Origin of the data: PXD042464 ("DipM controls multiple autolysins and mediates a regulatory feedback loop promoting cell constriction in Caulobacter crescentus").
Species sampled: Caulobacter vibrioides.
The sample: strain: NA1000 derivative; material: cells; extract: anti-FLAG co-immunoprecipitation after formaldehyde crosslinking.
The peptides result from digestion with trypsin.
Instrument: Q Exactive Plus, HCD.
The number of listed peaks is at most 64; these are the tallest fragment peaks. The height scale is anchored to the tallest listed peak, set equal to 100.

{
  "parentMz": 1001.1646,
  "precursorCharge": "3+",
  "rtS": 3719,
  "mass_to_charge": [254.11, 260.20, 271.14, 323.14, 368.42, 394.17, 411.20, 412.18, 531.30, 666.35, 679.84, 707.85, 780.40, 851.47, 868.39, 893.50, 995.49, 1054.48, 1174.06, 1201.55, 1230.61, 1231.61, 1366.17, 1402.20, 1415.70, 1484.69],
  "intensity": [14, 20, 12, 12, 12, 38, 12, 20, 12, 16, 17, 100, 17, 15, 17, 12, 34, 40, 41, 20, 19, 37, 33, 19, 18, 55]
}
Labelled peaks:
260.20	y2
666.35	y5
868.39	y7
1054.48	y8
1201.55	y9
1484.69	y11
1174.06	y20^2
1230.61	y21^2
1366.17	y24^2
271.14	b3
254.11	b3-17
411.20	b5-18
412.18	b5-17
851.47	b9-17
995.49	precursor-17^3
Top hit: QAASAILGRPGPAPETPWFWSDQYDLK 90%
Elemental formula: C139H201N35O40
Theoretical neutral mass: 3000.4770 Da
Precursor mass error: -1.7 ppm
Backbone bonds with an ion: 9 of 26
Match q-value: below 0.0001
Protein match: Phenylpropionate dioxygenase ferredoxin reductase subunit (CCNA_03640, A0A0H3CFH7)
Position in protein: 310-336
Species: Caulobacter vibrioides
Observed mass: 3000.472 Da
Residues the ladder does not order: Q1-A3, S4-I6, G8-T16, P17-W18, S21-D22, Q23-D25, L26-K27